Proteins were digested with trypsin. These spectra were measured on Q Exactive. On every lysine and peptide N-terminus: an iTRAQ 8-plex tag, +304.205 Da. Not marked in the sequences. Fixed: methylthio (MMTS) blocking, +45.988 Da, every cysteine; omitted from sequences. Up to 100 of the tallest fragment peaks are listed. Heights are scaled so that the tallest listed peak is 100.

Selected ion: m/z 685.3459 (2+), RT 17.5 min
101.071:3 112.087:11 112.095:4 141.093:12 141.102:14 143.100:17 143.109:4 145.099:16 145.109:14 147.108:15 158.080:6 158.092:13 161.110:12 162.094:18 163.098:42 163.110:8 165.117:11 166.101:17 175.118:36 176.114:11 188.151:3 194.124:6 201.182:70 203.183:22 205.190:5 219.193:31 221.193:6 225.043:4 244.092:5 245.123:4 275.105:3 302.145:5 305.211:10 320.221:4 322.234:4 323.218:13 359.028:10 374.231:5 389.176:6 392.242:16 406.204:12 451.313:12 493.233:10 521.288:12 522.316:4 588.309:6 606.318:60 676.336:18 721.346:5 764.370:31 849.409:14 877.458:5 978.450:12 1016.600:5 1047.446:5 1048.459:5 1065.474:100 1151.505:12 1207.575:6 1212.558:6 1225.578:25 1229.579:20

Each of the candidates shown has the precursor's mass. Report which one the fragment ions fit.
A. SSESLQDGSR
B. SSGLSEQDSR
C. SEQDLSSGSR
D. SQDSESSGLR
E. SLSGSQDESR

C, which is SEQDLSSGSR. A count of matched b and y ions gives 3 for A, 3 for B, 11 for C, 3 for D and 3 for E.

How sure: near certain
Ion assignments: 101.071 -> Imm-Q | 112.087 -> Imm-R-NH3 | 158.092 -> y1-NH3 | 175.118 -> y1 | 245.123 -> y2-NH3 | 302.145 -> y3-NH3 | 305.211 -> intact tag | 389.176 -> y4-NH3 | 392.242 -> b1 | 406.204 -> y4 | 493.233 -> y5 | 521.288 -> b2 | 588.309 -> y6-H2O | 606.318 -> y6 | 676.336 -> precursor-H2O++ | 721.346 -> y7 | 764.370 -> b4 | 849.409 -> y8 | 877.458 -> b5 | 978.450 -> y9